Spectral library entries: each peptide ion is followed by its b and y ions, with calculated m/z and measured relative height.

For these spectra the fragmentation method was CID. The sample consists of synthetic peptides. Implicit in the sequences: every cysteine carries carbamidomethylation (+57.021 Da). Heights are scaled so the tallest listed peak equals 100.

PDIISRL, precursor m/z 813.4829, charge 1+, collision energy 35
326.171(4) "b3+",439.255(2) "b4+",488.319(13) "y4+",601.403(100) "y5+",682.388(10) "b6+",
716.430(1) "y6+"

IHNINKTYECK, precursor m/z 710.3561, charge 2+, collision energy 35
251.150(48) "b2+",307.143(25) "y2+",365.193(26) "b3+",436.186(7) "y3+",478.277(16) "b4+",
492.767(1) "b8++",557.288(1) "b9++",585.285(27) "y9++",592.320(13) "b5+",599.249(15) "y4+",
637.303(18) "b10++",653.814(85) "y10++",700.297(48) "y5+",720.415(4) "b6+",821.463(5) "b7+",
828.392(12) "y6+",942.435(44) "y7+",984.526(12) "b8+",1055.519(28) "y8+",1113.569(45) "b9+",
1169.562(100) "y9+",1273.599(7) "b10+"

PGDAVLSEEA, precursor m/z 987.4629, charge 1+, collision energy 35
341.146(10) "b4+",435.172(2) "y4+",440.214(22) "b5+",548.256(6) "y5+",553.298(31) "b6+",
640.330(12) "b7+",647.325(2) "y6+",718.362(7) "y7+",769.373(43) "b8+",898.415(100) "b9+"

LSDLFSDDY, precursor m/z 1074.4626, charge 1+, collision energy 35
316.150(4) "b3+",412.135(1) "y3+",429.234(7) "b4+",499.167(5) "y4+",576.303(55) "b5+",
646.235(41) "y5+",663.335(13) "b6+",759.320(14) "y6+",778.362(46) "b7+",874.346(9) "y7+",
893.389(100) "b8+",961.379(2) "y8+"

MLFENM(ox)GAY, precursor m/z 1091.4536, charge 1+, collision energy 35
392.200(4) "b3+",457.175(5) "y4+",521.243(4) "b4+",571.218(22) "y5+",635.286(7) "b5+",
700.261(14) "y6+",782.321(35) "b6+",839.343(15) "b7+",847.329(40) "y7+",910.380(100) "b8+",
960.413(2) "y8+"

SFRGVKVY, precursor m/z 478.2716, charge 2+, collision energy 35
182.081(9) "y1+",235.108(6) "b2+",281.150(10) "y2+",338.200(6) "b6++",387.735(100) "b7++",
391.209(2) "b3+",409.245(2) "y3+",547.299(9) "b5+",565.334(2) "y5+",675.394(31) "b6+",
774.462(8) "b7+"

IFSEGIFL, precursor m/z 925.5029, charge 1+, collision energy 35
279.170(3) "y2+",449.276(3) "y4+",477.234(6) "b4+",534.256(23) "b5+",578.318(11) "y5+",
647.340(100) "b6+",665.350(18) "y6+",794.408(57) "b7+",812.419(5) "y7+"

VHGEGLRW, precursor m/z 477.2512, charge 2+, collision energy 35
205.097(7) "y1+",237.135(52) "b2+",240.614(1) "b5++",266.156(1) "y4++",294.156(5) "b3+",
330.677(1) "y5++",359.188(2) "y6++",361.198(6) "y2+",375.206(7) "b7++",423.199(7) "b4+",
427.717(78) "y7++",531.304(10) "y4+",593.304(6) "b6+",660.346(7) "y5+",717.368(100) "y6+",
749.405(5) "b7+"

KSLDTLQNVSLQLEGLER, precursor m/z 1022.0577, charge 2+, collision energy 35
304.162(2) "y2+",329.218(1) "b3+",417.246(3) "y3+",444.245(15) "b4+",474.267(28) "y4+",
545.293(2) "b5+",603.310(14) "y5+",658.377(10) "b6+",716.394(24) "y6+",785.428(1) "b14++",
786.436(10) "b7+",844.452(30) "y7+",870.481(1) "b16++",900.479(8) "b8+",914.494(2) "y16++",
957.536(25) "y8+",999.547(34) "b9+",1044.568(100) "y9+",1086.579(6) "b10+",1143.637(30) "y10+",
1199.663(12) "b11+",1257.680(53) "y11+",1327.722(9) "b12+",1385.738(39) "y12+",1440.806(8) "b13+",
1498.822(17) "y13+",1569.848(13) "b14+",1599.870(34) "y14+",1626.870(2) "b15+",1714.897(6) "y15+",
1739.954(3) "b16+",1827.981(3) "y16+",1868.996(5) "b17+",1915.013(3) "y17+"

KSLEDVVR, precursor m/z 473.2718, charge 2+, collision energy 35
175.119(6) "y1+",216.134(3) "b2+",274.187(3) "y2+",329.218(2) "b3+",365.708(2) "y6++",
373.256(27) "y3+",409.224(1) "y7++",458.261(5) "b4+",488.283(15) "y4+",573.288(12) "b5+",
617.325(20) "y5+",672.356(2) "b6+",730.409(34) "y6+",771.425(6) "b7+",817.441(100) "y7+"